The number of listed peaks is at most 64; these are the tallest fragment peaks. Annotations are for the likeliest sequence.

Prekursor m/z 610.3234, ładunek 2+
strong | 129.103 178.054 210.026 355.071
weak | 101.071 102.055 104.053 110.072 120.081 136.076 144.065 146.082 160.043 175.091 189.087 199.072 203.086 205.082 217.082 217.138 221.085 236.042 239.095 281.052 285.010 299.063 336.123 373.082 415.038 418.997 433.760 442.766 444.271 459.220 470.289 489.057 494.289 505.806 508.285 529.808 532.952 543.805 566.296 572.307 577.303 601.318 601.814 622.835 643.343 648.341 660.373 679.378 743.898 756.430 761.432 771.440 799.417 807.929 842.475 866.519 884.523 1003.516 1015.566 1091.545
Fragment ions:
205.082	y(2)
336.123	y(3)
577.303	y(5)
648.341	y(6)
761.432	y(7)
1091.545	y(10)
459.220	b(4)
572.307	b(5)
643.343	b(6)
771.440	b(7)
884.523	b(8)
442.766	b(8)++
1015.566	b(9)
508.285	b(9)++
543.805	b(10)++
866.519	b(8)-H2O
433.760	b(8)-H2O++
601.318	precursor-H2O++
601.814	precursor-NH3++
101.071	Imm-Q
104.053	Imm-M
Call: KSQDLAKIMAD (confidence 99%)
Elemental formula: C51H90N14O18S
Backbone bonds with an ion: 8 of 10
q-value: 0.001

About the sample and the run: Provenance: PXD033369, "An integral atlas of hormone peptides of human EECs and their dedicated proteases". Material from Homo sapiens was analysed. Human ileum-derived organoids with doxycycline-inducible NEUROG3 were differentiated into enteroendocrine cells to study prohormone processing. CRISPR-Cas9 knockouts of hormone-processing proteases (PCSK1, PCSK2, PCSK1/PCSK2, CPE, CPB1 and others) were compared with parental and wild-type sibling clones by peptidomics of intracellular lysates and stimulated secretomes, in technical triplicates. The sample: genotype: wild type. Peptides analyzed as is, no protease digest. For these measurements the instrument was Orbitrap Exploris 480.